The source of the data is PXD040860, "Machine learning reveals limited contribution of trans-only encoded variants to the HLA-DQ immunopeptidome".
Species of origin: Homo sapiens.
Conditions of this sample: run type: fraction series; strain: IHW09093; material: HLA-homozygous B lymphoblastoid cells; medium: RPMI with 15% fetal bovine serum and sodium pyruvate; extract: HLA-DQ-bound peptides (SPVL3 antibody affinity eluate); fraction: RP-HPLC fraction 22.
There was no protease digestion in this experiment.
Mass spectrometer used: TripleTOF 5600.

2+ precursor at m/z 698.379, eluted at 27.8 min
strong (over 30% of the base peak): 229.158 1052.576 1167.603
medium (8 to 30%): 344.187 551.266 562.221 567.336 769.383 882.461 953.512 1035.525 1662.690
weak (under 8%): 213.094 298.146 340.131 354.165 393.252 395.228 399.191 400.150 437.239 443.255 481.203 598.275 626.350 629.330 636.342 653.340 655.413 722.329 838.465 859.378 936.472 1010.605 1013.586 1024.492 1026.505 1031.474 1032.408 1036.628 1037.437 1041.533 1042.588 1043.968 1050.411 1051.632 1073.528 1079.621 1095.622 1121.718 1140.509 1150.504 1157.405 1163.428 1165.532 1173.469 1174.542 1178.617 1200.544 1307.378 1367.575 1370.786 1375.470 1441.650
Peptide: DLREPASIAVDPL (85%)
Modifications: none
Formula: C61H102N16O21
Share of listed intensity explained: 51%
Backbone bonds with an ion: 5 of 12
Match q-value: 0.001
Taxon: Homo sapiens
Fragment assignments: {"229.158": "y2", "298.146": "int EPA", "344.187": "y3", "443.255": "y4", "769.383": "b7", "882.461": "b8", "936.472": "b9-NH3", "953.512": "b9", "1035.525": "b10-NH3", "1052.576": "b10", "1167.603": "b11"}